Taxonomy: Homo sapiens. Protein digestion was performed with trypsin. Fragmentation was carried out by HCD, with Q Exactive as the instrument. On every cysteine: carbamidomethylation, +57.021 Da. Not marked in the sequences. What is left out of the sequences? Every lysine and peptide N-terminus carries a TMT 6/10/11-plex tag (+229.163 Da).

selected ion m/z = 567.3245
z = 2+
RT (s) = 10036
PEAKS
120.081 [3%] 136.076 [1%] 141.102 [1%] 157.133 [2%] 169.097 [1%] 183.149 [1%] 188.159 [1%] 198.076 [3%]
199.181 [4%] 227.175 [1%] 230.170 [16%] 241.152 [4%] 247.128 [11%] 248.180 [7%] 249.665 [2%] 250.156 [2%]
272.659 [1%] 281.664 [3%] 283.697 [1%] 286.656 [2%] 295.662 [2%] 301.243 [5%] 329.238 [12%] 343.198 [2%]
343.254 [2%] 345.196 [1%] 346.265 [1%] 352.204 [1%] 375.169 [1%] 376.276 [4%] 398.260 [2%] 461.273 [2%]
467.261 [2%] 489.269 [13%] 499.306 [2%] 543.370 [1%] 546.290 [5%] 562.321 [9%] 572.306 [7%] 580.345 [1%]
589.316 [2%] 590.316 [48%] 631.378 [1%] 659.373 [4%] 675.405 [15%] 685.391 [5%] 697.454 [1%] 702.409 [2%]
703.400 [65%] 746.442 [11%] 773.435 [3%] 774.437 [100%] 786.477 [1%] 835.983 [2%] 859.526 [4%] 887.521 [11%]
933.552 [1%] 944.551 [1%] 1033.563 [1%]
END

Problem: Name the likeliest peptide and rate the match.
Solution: VCTLAIID (0.99)

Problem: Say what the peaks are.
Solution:
internal II-CO 199.18
internal II 227.18
cleaved tag 230.17
y2 247.13
a1 301.24
b1 329.24
internal CTL 375.17
a2 461.27
b2 489.27
a3 562.32
b3-H2O 572.31
b3 590.32
a4 675.41
b4-H2O 685.39
b4 703.40
a5 746.44
b5 774.44
a6 859.53
b6 887.52

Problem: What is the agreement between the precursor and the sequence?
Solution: From the calculated m/z, 567.3255, an error of -1.8 ppm follows.